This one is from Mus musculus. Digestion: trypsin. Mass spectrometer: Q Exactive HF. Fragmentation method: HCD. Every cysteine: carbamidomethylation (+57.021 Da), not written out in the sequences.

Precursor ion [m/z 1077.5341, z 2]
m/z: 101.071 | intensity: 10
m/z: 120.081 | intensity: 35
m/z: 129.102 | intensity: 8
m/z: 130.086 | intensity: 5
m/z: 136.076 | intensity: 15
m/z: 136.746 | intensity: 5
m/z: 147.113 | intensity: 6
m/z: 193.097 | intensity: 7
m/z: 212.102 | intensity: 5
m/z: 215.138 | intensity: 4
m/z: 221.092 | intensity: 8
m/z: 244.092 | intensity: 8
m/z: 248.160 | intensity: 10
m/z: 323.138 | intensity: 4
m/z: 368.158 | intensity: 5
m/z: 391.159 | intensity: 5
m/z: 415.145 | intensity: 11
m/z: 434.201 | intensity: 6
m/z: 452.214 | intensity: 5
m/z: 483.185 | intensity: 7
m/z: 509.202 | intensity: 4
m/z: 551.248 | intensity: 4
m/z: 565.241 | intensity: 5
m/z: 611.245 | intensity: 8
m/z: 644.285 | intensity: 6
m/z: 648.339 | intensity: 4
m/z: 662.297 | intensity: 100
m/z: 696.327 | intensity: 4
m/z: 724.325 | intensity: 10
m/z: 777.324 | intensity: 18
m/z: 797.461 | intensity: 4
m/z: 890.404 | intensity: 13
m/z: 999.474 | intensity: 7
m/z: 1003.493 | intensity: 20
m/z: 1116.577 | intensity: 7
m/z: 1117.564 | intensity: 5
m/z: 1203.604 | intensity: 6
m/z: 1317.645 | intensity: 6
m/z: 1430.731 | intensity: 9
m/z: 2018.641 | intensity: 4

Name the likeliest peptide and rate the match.
GYFDQILNSILLDPSDDTK
Estimated confidence: 99%

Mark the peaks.
y1 147.113 | y2 248.160 | y5 565.241 | y6 662.297 | y7 777.324 | y8 890.404 | y9 1003.493 | y10 1116.577 | y11 1203.604 | y12 1317.645 | y13 1430.731 | b2 221.092 | b3 368.158 | b4 483.185 | b5 611.245 | b6 724.325 | y1-H2O 129.102 | y1-NH3 130.086 | y6-H2O 644.285 | a2 193.097 | DQ internal 244.092 | FDQ internal 391.159 | DPSD internal 415.145 | Imm-Q 101.071 | Imm-F 120.081 | Imm-Y 136.076